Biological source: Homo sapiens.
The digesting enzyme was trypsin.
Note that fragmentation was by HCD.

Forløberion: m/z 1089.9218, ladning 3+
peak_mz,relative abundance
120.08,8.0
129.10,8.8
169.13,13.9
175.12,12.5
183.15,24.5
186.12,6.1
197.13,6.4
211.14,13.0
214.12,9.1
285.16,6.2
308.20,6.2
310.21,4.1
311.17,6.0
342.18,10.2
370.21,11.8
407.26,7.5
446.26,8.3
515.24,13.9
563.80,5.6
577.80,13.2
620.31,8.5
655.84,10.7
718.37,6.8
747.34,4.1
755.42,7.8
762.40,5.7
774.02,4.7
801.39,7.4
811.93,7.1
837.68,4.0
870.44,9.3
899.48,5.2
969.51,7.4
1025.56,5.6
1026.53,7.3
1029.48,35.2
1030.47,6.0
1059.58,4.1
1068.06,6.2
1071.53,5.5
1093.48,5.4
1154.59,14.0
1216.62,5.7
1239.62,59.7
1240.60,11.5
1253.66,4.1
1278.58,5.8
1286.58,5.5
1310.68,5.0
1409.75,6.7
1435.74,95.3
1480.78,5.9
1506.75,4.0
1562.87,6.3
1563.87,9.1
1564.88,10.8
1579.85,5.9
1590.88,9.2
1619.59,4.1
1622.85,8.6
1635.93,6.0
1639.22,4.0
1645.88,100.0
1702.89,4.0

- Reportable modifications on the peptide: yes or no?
  Yes, the peptide is modified: carbamylation on the N-terminus.

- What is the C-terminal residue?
  Arginine (R).

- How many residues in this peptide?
  It contains 30 residues.

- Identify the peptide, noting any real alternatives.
  (carb)-KYAHLVDVGQVGVNVPIPVPLPMFSFTGSR, probability 0.90

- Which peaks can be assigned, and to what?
  - 120.08: imm. F
- 169.13: internal VP-CO
- 175.12: y1
- 183.15: internal PI-CO
- 186.12: internal VN-CO
- 197.13: internal VP
- 211.14: internal PI
- 214.12: internal VN
- 285.16: internal VGQ
- 308.20: internal PIP
- 310.21: internal VPI
- 311.17: internal NVP
- 342.18: internal GQVG
- 370.21: internal VGVN
- 407.26: internal VPIP
- 515.24: y9(2+)
- 577.80: b10(2+)
- 620.31: y11(2+)
- 655.84: b12(2+)
- 718.37: y13(2+)
- 755.42: b6
- 762.40: b14(2+)
- 801.39: y7
- 811.93: b15(2+)
- 870.44: b7
- 969.51: b8
- 1026.53: b9
- 1029.48: y9
- 1154.59: b10
- 1239.62: y11
- 1253.66: b11
- 1310.68: b12
- 1409.75: b13
- 1435.74: y13
- 1506.75: b14-NH3
- 1622.85: b15
- 1645.88: y15
- 1702.89: b16-NH3

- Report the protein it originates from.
  Methylmalonate-semialdehyde/malonate-semialdehyde dehydrogenase [acylating], mitochondrial (ALDH6A1, Q02252), residues 459 to 488.

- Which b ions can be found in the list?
  b6, b7, b8, b9, b10, b11, b12, b13, b14 and b15.

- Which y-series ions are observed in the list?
  y1, y7, y9, y11, y13 and y15.

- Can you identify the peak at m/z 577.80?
  m/z 577.80: b10(2+), the first 10 residues (KYAHLVDVGQ), charge 2+.